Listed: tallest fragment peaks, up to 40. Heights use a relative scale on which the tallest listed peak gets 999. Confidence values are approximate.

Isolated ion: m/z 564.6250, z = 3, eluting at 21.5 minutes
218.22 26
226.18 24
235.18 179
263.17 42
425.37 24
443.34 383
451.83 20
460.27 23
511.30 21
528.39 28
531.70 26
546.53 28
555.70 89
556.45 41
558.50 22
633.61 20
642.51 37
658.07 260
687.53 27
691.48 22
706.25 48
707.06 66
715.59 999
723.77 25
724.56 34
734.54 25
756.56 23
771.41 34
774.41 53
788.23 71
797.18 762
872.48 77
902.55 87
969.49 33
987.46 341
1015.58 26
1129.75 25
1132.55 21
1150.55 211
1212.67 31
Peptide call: VYDGQNIKDTDPKAK
Est. probability: 99%
Elemental formula: C73H118N20O26
Monoisotopic mass: 1690.8526 Da
Observed mass: 1690.853 Da
Explained peaks: y(2) at 218.22, a(2) at 235.18, b(2) at 263.17, y(4)-H2O at 425.37, y(4) at 443.34, y(8)++ at 451.83, y(10)-H2O++ at 556.45, y(12)++ at 658.07, y(13)++ at 715.59, y(7) at 774.41, y(14)++ at 797.18, y(8) at 902.55, y(9) at 1015.58, y(10) at 1129.75

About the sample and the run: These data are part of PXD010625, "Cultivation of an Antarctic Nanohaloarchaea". Recorded for this sample: run type: fraction series; organism: Candidatus Nanohaloarchaeum antarcticus with Halorubrum lacusprofundi (enrichment co-culture); material: cells (whole cell protein extract); extract: SDS-PAGE gel slice, in-gel trypsin digest; fraction: gel slice 52-95 kDa. Digestion protease: trypsin. The instrument used was Orbitrap Fusion Lumos. Fragment tolerance: 0.5 m/z.